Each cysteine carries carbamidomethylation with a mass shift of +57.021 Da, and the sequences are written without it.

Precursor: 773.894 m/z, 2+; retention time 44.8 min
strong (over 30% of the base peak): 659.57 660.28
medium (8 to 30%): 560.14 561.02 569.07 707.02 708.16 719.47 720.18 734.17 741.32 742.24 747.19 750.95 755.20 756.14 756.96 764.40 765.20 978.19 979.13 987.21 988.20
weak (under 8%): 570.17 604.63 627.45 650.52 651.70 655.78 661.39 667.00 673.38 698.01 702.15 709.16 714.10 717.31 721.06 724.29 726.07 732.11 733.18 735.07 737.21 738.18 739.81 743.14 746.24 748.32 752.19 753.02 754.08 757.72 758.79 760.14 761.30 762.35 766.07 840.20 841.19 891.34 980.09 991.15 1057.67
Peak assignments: no ion series assigned
Peptide matches: no confident match
Neutral mass: 1545.773 Da

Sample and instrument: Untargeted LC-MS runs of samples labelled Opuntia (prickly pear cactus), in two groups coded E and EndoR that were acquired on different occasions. Digestion protease: trypsin. Fragmentation technique: CID. Fragment tolerance: 0.5 m/z.